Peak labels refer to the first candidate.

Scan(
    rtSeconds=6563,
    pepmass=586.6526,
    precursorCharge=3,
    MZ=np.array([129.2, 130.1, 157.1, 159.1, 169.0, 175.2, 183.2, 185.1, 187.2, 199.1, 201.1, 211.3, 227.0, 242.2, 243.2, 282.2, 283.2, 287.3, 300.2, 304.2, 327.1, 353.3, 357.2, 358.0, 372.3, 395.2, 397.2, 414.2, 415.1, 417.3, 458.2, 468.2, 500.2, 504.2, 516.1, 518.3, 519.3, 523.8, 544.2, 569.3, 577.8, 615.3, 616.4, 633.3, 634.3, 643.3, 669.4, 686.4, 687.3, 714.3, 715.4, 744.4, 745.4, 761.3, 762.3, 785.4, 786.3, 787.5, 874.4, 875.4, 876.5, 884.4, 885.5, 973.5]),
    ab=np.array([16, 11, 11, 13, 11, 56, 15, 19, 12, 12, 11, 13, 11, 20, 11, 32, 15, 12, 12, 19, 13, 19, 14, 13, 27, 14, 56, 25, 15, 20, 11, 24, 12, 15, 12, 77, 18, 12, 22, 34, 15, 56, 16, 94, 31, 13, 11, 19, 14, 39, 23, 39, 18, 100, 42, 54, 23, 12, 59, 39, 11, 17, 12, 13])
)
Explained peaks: y6 (761.3); y5 (633.3); y4 (518.3); y7 (874.4); y1 (175.2); b6 (615.3); b8 (785.4); y6 isotope (762.3); y6-NH3 (744.4); y7 isotope (875.4); b7 (714.3); b3 (282.2); y5 isotope (634.3); b5 (468.2); b7 isotope (715.4); b8 isotope (786.3); y3 (417.3); b4 (353.3); a7 (686.4); y2 (304.2); y4 isotope (519.3); y6-NH3 isotope (745.4); b6 isotope (616.4); y8 (973.5); y1-H2O (157.1); b2 (169.0)
Proposed peptide: APLADFVAVLQDTLER
How sure: 99%
Modified residues: none
Molecular formula: C79H128N20O25
Calculated monoisotopic mass: 1756.9359 Da
Mass error: +0.0 ppm
Bonds covered: 14 of 15
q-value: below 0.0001
Taxon: Mycolicibacterium smegmatis
Observed mass: 1756.936 Da

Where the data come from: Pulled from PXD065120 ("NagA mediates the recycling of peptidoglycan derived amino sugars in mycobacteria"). In terms of species, the sample is from Mycolicibacterium smegmatis. The sample: material: whole cells; medium: Middlebrook 7H9; time: mid-exponential phase (OD600 0.8); genotype: nagA deletion mutant. The digest was prepared with trypsin. What were the spectra measured on? Orbitrap Fusion. Fragment m/z values are accurate only to about 0.5.